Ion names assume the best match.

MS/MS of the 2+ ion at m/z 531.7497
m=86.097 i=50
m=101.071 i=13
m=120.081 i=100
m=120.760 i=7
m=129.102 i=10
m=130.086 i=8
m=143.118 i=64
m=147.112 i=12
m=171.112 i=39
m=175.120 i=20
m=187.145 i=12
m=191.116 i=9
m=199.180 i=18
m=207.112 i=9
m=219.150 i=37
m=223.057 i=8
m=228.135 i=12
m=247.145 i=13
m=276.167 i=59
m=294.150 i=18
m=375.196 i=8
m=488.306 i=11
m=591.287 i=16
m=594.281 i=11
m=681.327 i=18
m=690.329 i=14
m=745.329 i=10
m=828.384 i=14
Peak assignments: 120.081 = immonium F, 129.102 = y1-H2O+, 130.086 = y1-NH3+, 143.118 = a2+, 147.112 = y1+, 171.112 = b2+, 294.150 = y2+, 745.329 = y6+, 828.384 = y7-CH4SO+
Proposed sequence: VAFSNSYM[+15.9949]K (high)
Modifications: oxidation on M8
Calculated mass: 1061.4852 Da
Explained intensity: 44%
Residues whose order the peaks leave open: V1-A2, S4-Y7

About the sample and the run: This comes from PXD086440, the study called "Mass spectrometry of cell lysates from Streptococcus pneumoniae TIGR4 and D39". The study covers Streptococcus pneumoniae TIGR4 and Streptococcus pneumoniae D39. Protease for the digest: trypsin. The mass spectrometer was Q Exactive HF.